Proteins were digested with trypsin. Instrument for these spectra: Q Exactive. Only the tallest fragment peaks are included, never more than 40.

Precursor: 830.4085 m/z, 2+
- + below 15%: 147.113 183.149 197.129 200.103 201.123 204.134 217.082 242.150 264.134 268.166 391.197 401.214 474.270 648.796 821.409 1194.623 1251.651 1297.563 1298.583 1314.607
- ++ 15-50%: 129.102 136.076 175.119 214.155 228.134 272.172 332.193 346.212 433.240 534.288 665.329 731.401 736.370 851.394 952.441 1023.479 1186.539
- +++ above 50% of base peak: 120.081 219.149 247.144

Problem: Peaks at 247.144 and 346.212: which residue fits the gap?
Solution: The step is 99.068; valine (V) has residue mass 99.068 and matches it.

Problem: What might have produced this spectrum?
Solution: {"FVVQYATDAMTTQGK": 0.99}

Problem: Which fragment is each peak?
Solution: 147.113 y1 | 204.134 y2 | 332.193 y3 | 433.240 y4 | 534.288 y5 | 665.329 y6 | 736.370 y7 | 851.394 y8 | 952.441 y9 | 1023.479 y10 | 1186.539 y11 | 1314.607 y12 | 247.144 b2 | 346.212 b3 | 474.270 b4 | 129.102 y1-H2O | 1297.563 y12-NH3 | 648.796 y12-H2O^2+ | 219.149 a2 | 821.409 precursor-H2O^2+ | 217.082 int(TD) | 228.134 int(VQ) | 391.197 int(VQY) | 120.081 imm(F) | 136.076 imm(Y)

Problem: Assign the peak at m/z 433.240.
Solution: The signal at m/z 433.240 corresponds to y4, namely the last 4 residues (TQGK), charge 1+.

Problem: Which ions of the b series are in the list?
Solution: b2, b3 and b4.